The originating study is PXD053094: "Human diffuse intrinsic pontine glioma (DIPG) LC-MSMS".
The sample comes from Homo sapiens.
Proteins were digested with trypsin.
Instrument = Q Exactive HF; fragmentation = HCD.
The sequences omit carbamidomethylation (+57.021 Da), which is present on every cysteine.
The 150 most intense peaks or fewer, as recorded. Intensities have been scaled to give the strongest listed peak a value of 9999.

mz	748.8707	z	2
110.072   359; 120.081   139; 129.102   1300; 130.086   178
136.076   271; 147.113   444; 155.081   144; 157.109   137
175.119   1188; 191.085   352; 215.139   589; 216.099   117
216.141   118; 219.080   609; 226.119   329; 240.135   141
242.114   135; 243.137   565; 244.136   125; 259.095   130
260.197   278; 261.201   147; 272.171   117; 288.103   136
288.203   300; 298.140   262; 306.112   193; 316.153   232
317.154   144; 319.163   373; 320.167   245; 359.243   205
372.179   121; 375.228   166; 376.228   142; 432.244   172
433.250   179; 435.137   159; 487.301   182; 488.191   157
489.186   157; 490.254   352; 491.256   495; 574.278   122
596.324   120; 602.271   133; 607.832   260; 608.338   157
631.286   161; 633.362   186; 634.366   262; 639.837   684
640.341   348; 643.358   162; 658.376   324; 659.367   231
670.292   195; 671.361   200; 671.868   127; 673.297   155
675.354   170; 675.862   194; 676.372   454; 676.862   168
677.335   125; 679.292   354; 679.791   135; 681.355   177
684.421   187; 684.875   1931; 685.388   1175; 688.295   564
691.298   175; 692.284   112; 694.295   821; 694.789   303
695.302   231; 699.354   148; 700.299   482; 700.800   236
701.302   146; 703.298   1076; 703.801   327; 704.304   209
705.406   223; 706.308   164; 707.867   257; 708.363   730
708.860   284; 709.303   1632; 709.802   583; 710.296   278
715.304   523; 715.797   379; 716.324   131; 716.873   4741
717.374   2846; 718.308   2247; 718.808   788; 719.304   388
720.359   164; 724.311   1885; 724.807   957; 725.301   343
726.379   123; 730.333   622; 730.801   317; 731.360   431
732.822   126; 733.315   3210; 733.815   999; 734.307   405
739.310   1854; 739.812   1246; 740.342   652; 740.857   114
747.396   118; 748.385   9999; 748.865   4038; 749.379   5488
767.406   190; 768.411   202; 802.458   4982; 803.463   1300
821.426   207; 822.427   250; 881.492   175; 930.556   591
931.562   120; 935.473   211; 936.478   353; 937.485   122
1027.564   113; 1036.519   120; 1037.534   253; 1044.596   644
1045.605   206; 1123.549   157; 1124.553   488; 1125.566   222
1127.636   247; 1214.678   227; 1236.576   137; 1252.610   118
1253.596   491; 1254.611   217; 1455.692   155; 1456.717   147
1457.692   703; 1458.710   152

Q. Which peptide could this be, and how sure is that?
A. M(+15.99)ASM(+15.99)NKPAFQAIR [near certain]

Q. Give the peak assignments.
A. 120.081: F immonium; 155.081: b2-64; 157.109: y1-18; 175.119: y1; 191.085: a2; 219.080: b2; 242.114: b3-64; 288.103: b3-18; 288.203: y2; 306.112: b3; 359.243: y3; 435.137: b4-18; 487.301: y4; 596.324: y10^2; 631.286: b6-64; 634.366: y5; 639.837: y11^2; 640.341: y11^2 iso1; 643.358: y12-64^2; 675.354: y12^2; 705.406: y6; 716.873: parent-64^2; 717.374: parent-64^2 iso1; 802.458: y7; 803.463: y7 iso1; 930.556: y8; 931.562: y8 iso1; 1027.564: y9-17; 1044.596: y9; 1045.605: y9 iso1; 1127.636: y10-64

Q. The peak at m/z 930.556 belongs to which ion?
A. m/z 930.556 is assigned as y8, that is, the last 8 residues (KPAFQAIR), charge 1+.

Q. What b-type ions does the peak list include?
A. b2 and b3.

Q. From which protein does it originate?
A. Activating signal cointegrator 1 complex subunit 3 (ASCC3, Q8N3C0), residues 1538 to 1550.

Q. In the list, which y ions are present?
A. y1, y2, y3, y4, y5, y6, y7, y8, y9, y10, y11 and y12.